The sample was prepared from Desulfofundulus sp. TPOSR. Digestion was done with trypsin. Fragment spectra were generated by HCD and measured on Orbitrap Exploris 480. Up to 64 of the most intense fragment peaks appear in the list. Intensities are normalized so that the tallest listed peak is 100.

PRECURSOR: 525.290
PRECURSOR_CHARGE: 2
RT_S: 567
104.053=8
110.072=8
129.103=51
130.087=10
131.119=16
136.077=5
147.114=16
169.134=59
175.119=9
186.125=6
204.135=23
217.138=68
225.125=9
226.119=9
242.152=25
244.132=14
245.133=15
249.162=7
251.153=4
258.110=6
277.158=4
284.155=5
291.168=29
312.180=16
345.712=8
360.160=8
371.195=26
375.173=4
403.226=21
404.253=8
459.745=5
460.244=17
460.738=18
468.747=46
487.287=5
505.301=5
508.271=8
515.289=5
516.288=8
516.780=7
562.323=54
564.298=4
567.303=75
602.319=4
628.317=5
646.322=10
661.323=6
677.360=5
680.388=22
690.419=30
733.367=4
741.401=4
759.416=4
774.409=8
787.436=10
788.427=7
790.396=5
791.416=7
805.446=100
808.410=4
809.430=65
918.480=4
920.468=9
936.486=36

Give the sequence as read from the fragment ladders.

The neutral mass of the precursor (m/z 525.290, 2+) is 1048.565 Da.

y series from the C-terminal end, starting value H2O + H+ (19.018):
y1 147.114: +128.096 = K
y2 204.135: +57.021 = G
y3 291.168: +87.033 = S
y4 404.253: +113.085 = L/I
y5 505.301: +101.048 = T
y6 562.323: +57.022 = G
y7 690.419: +128.096 = K
y8 805.446: +115.027 = D
y9 936.486: +131.040 = M
From: last y ion; to: whole peptide (MH+); difference: 113.09 = L/I

b series, read from the N-terminus, starting from a proton (1.007):
b2 245.133: +244.126 = a gap, perhaps F + P, or L/I + M
b3 360.160: +115.027 = D
b? 646.322: +286.162 = an unassigned stretch
b? 759.416: +113.094 = L/I
From: last b ion; to: whole peptide (MH+ - H2O); difference: 272.15 = an unassigned stretch

Record: peptide LMDKGTISGK, matched; mass 1048.559 Da, calculated. The ladders do not distinguish L from I.

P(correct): 99%
Assignments: 104.053 [imm(M)] | 129.103 [y1-H2O] | 130.087 [y1-NH3] | 147.114 [y1] | 186.125 [y2-H2O] | 204.135 [y2] | 217.138 [a2] | 244.132 [DK internal] | 245.133 [b2] | 291.168 [y3] | 345.712 [y7^2] | 360.160 [b3] | 375.173 [MDK internal] | 403.226 [y8^2] | 404.253 [y4] | 459.745 [y9-H2O^2] | 468.747 [y9^2] | 487.287 [y5-H2O] | 505.301 [y5] | 516.288 [precursor-H2O^2] | 516.780 [precursor-NH3^2] | 562.323 [y6] | 628.317 [b6-H2O] | 646.322 [b6] | 690.419 [y7] | 741.401 [b7-H2O] | 759.416 [b7] | 787.436 [y8-H2O] | 805.446 [y8] | 918.480 [y9-H2O] | 936.486 [y9]